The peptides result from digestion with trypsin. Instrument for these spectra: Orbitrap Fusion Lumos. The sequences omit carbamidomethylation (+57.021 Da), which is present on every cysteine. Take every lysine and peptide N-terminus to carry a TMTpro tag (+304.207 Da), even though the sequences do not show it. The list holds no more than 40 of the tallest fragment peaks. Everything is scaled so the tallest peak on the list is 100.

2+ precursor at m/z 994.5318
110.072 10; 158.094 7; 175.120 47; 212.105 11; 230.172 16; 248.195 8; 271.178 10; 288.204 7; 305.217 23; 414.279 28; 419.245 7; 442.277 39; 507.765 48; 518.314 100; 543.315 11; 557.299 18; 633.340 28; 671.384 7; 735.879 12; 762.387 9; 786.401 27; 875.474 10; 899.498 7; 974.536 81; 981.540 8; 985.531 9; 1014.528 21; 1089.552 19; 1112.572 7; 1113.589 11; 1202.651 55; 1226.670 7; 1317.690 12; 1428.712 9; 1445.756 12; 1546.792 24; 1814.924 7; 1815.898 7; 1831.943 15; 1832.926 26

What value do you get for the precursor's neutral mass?
1987.049 Da. Working: subtract the proton mass 1.00728 from the m/z, then multiply by 2.

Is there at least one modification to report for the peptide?
None.

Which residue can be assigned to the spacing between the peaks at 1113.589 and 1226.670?
The two peaks differ by 113.081; this matches leucine or isoleucine (L/I), residue mass 113.084.

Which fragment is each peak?
y1+ +R (175.120), y2+ +L (288.204), y3+ +M (419.245), y4+ +V (518.314), y5+ +D (633.340), y6+ +E (762.387), y7+ +I (875.474), y8+ +V (974.536), y9+ +D (1089.552), y10+ +I (1202.651), y11+ +D (1317.690), y12+ +Q (1445.756), y13+ +T (1546.792), b1+ +H (442.277), b2+ +T (543.315), b3+ +Q (671.384), b4+ +D (786.401), b5+ +I (899.498), b6+ +D (1014.528), b7+ +V (1113.589), b7++ (557.299), b8+ +I (1226.670), b10++ +ED (735.879), y1-NH3+ (158.094), y2-NH3+ (271.178), y12-NH3+ (1428.712), a1+ (414.279), precursor-H2O++ (985.531), imm H (110.072), whole tag (305.217)

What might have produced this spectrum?
- HTQDIDVIEDVMLR, confident, 99%

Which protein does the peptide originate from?
Endonuclease domain-containing 1 protein (Endod1, Q8C522), residues 239 to 252.